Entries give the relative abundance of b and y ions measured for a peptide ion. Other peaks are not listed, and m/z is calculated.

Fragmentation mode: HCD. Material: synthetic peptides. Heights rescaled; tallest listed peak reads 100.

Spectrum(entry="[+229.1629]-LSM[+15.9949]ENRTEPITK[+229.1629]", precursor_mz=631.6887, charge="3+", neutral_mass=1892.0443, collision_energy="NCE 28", peaks=[(343.254, 13, "b1"), (344.234, 18, "y4^2"), (376.276, 10, "y1"), (430.286, 3, "b2"), (477.323, 13, "y2"), (488.758, 15, "b6^2"), (537.329, 2, "y7^2"), (539.282, 8, "b7^2"), (590.407, 2, "y3"), (594.351, 96, "y8^2"), (603.803, 100, "b8^2"), (658.872, 4, "y9^2"), (687.460, 58, "y4"), (706.364, 18, "b4"), (708.871, 2, "b10^2"), (759.395, 2, "b11^2"), (775.906, 11, "y11^2"), (816.503, 3, "y5"), (917.551, 5, "y6")])

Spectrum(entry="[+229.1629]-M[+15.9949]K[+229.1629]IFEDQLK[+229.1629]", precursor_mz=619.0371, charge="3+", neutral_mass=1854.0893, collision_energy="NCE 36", peaks=[(367.735, 18, "b2^2"), (376.276, 100, "y1"), (377.206, 8, "b1"), (424.277, 18, "b3^2"), (489.360, 48, "y2"), (497.812, 15, "b4^2"), (562.333, 12, "b5^2"), (617.418, 85, "y3"), (619.846, 35, "b6^2"), (683.876, 12, "b7^2"), (732.445, 32, "y4"), (739.953, 27, "y8^2"), (861.488, 20, "y5"), (1008.556, 22, "y6"), (1121.640, 10, "y7")])

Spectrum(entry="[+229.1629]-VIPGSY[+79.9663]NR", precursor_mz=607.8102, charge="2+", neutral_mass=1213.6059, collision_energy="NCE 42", peaks=[(175.119, 29, "y1"), (289.162, 3, "y2"), (329.239, 100, "b1"), (387.153, 5, "y6^2"), (442.323, 60, "b2"), (532.192, 2, "y3"), (596.397, 9, "b4"), (619.224, 3, "y4"), (676.245, 13, "y5"), (683.429, 9, "b5"), (773.298, 58, "y6"), (886.382, 10, "y7"), (926.459, 1, "b6")])

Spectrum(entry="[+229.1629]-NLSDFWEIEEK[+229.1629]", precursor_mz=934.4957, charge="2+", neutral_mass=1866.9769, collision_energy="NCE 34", peaks=[(344.213, 58, "b1"), (376.276, 41, "y1"), (457.297, 28, "b2"), (505.318, 34, "y2"), (544.329, 17, "b3"), (634.361, 33, "y3"), (659.356, 100, "b4"), (747.445, 30, "y4"), (806.425, 37, "b5"), (876.488, 22, "y5"), (992.504, 23, "b6"), (1062.567, 21, "y6"), (1121.547, 50, "b7"), (1209.635, 29, "y7"), (1234.631, 16, "b8"), (1324.662, 8, "y8"), (1363.673, 12, "b9"), (1411.694, 15, "y9"), (1492.716, 8, "b10"), (1524.778, 7, "y10")])

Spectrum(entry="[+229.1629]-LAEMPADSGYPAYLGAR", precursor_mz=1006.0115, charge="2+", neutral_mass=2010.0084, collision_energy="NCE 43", peaks=[(175.119, 36, "y1"), (246.156, 6, "y2"), (303.178, 9, "y3"), (343.254, 73, "b1"), (414.291, 65, "b2"), (416.262, 7, "y4"), (543.334, 100, "b3"), (579.325, 6, "y5"), (650.362, 3, "y6"), (674.374, 34, "b4"), (747.415, 18, "y7"), (842.464, 3, "b6"), (910.478, 3, "y8"), (957.491, 8, "b7"), (967.500, 3, "y9"), (1044.523, 2, "b8"), (1054.532, 42, "y10"), (1101.545, 9, "b9"), (1169.559, 3, "y11"), (1264.608, 2, "b10"), (1337.648, 11, "y13"), (1468.689, 3, "y14")])

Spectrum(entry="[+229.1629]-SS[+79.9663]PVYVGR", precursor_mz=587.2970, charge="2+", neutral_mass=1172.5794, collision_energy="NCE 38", peaks=[(175.119, 40, "y1"), (232.140, 18, "y2"), (317.202, 21, "b1"), (331.209, 16, "y3"), (484.201, 24, "b2"), (494.272, 22, "y4"), (593.341, 3, "y5"), (680.322, 14, "b4"), (690.393, 100, "y6"), (843.385, 8, "b5"), (942.453, 2, "b6"), (999.475, 1, "b7")])

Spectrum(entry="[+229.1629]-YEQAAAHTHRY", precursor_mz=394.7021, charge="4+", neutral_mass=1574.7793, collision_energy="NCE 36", peaks=[(238.124, 3, "y3^2"), (262.133, 4, "y6^3"), (288.648, 2, "y4^2"), (338.182, 15, "y2"), (357.178, 30, "y5^2"), (392.696, 14, "y6^2"), (393.234, 99, "b1"), (428.215, 14, "y7^2"), (463.733, 6, "y8^2"), (475.241, 42, "y3"), (522.276, 71, "b2"), (551.280, 2, "b8^2"), (576.289, 100, "y4"), (650.335, 16, "b3"), (713.348, 29, "y5"), (784.385, 12, "y6"), (855.422, 4, "y7")])